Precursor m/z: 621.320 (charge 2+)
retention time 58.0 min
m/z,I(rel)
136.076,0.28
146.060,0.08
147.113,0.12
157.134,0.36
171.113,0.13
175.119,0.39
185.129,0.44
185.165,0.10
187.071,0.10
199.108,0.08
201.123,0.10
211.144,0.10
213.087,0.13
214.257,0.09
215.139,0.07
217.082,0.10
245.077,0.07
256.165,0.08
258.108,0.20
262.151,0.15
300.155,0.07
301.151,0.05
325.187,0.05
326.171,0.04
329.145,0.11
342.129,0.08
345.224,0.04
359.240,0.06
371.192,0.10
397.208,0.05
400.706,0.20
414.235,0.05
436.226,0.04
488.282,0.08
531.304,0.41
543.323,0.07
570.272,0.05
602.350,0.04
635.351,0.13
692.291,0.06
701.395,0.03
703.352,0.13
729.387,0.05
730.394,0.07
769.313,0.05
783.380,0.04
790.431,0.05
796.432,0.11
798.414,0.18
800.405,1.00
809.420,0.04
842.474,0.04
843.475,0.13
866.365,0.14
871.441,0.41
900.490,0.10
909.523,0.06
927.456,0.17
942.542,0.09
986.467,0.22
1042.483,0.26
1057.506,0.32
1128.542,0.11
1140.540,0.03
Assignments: y1 at 175.119, y3 at 345.224, y4 at 531.304, y6 at 703.352, y7 at 800.405, y7 2+ at 400.706, y8 at 871.441, y8 2+ at 436.226, y9 at 986.467, y10 at 1057.506, y11 at 1128.542, b2 at 185.129, b3 at 256.165, b4 at 371.192, y7-NH3 at 783.380, a2 at 157.134, internal GL at 171.113, internal AD at 187.071, internal AAD at 258.108, internal AADA at 329.145
Candidate peptides:
  LAADAPGDWGLR (99%)
Molecular formula: C55H84N16O17
Bond coverage: 9 of 11
Stretches of unproven order: G7-D8, G10-L11

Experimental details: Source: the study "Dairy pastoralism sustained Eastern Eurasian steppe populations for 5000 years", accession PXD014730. Sample details: organism: Homo sapiens (ancient); material: dental calculus; extract: demineralized, SP3 protein extraction. The peptides come from proteins digested with trypsin. Instrument used: Q Exactive.